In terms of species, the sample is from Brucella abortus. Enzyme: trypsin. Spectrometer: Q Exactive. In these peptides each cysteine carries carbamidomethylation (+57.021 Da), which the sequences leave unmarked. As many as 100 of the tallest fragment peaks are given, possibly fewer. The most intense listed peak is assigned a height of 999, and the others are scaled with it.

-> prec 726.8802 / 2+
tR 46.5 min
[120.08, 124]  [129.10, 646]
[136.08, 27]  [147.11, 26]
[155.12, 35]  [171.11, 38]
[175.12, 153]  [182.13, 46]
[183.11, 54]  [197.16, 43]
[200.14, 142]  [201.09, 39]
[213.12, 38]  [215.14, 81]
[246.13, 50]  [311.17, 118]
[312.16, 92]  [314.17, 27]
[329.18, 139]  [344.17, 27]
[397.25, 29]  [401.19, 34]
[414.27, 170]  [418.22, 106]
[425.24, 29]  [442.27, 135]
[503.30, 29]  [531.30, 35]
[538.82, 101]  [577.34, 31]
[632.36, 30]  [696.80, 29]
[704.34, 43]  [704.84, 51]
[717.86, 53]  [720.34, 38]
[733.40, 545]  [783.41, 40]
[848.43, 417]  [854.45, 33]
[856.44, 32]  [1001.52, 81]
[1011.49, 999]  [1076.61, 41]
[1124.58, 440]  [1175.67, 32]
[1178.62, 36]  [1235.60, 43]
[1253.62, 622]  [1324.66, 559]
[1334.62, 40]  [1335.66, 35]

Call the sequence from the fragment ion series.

Precursor m/z 726.8802 at 2+ works out to 1451.746 Da neutral mass.

From a start of water plus a proton (19.018), the y ions read from the C-terminal end:
y1 175.12: +156.10 = R
y3 418.22: +243.10 = possibly D + Q, or E + N, or G + W
y4 531.30: +113.08 = L/I
y5 632.36: +101.06 = T
y6 733.40: +101.04 = T
y7 848.43: +115.03 = D
y8 1011.49: +163.06 = Y
y9 1124.58: +113.09 = L/I
y10 1253.62: +129.04 = E
y11 1324.66: +71.04 = A
The whole peptide (MH+) lies 128.09 above the last y ion, matching K

Reading the b ions from the N-terminus, with a proton (1.007) as the start:
b2 200.14: +199.13 = possibly A + K
b3 329.18: +129.04 = E
b4 442.27: +113.09 = L/I

From these steps alone: KAELYDTTL[243.10 Da]R. I and L are not distinguished.

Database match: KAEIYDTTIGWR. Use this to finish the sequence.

243.10 = GW (calculated 243.101)
Whole peptide: calculated 1451.741 Da, measured 1451.746.

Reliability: 99%
Assigned peaks:
immonium Y	136.08
internal IG	171.11
y(1)	175.12
b(2)-18	182.13
b(2)-17	183.11
b(2)	200.14
internal AE	201.09
internal TI	215.14
b(3)-18	311.17
b(3)-17	312.16
internal AEI	314.17
b(3)	329.18
y(2)-17	344.17
y(3)-17	401.19
a(4)	414.27
y(3)	418.22
b(4)-17	425.24
b(4)	442.27
y(4)	531.30
y(5)	632.36
y(6)	733.40
y(7)	848.43
y(8)	1011.49
y(9)	1124.58
y(10)-18	1235.60
y(10)	1253.62
y(11)	1324.66